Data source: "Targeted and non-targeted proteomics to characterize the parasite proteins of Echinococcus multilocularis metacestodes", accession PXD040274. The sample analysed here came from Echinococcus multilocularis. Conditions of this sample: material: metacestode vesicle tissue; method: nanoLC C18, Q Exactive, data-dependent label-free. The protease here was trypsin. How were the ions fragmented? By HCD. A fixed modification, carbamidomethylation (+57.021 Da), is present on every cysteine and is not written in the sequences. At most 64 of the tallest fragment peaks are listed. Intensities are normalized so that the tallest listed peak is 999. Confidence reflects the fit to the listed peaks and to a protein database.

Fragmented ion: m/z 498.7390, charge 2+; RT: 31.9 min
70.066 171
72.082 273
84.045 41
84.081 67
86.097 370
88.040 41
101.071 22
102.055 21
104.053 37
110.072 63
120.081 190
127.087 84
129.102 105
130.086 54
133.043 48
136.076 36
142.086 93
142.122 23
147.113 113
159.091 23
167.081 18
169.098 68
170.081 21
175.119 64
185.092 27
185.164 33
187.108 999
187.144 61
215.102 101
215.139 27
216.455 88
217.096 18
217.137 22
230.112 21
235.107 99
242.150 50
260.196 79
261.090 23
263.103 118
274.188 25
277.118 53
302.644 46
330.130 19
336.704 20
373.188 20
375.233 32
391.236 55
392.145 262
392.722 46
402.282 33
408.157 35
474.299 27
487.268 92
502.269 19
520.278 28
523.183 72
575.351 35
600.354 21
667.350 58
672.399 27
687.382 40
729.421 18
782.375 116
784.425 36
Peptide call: DVDFEMIK, probability 99%
Modifications: none
Elemental formula: C44H69N9O15S
Matched intensity: 68%
Protein: T-complex protein 1 subunit epsilon (EmuJ_000717700, A0A068Y534)
Protein positions: 206-213
Order not fixed by the main ion series: D1-V2
Fragment assignments:
70.066 171 ?
72.082 273 immonium V
84.045 41 immonium E-H2O
84.081 67 immonium K-NH3
86.097 370 immonium L/I
88.040 41 a1
101.071 22 ?
102.055 21 immonium E
104.053 37 immonium M
110.072 63 ?
120.081 190 immonium F
127.087 84 ?
129.102 105 y1-H2O
130.086 54 y1-NH3
133.043 48 ?
136.076 36 ?
142.086 93 ?
142.122 23 ?
147.113 113 y1
159.091 23 ?
167.081 18 ?
169.098 68 ?
170.081 21 ?
175.119 64 ?
185.092 27 ?
185.164 33 ?
187.108 999 a2
187.144 61 ?
215.102 101 b2
215.139 27 ?
216.455 88 ?
217.096 18 ?
217.137 22 ?
230.112 21 ?
235.107 99 internal DF-CO
242.150 50 ?
260.196 79 y2
261.090 23 internal EM
263.103 118 internal DF
274.188 25 ?
277.118 53 internal FE
302.644 46 ?
330.130 19 b3
336.704 20 ?
373.188 20 ?
375.233 32 ?
391.236 55 y3
392.145 262 internal DFE
392.722 46 ?
402.282 33 ?
408.157 35 internal FEM
474.299 27 ?
487.268 92 ?
502.269 19 y4-H2O
520.278 28 y4
523.183 72 internal DFEM
575.351 35 ?
600.354 21 ?
667.350 58 y5
672.399 27 ?
687.382 40 ?
729.421 18 ?
782.375 116 y6
784.425 36 ?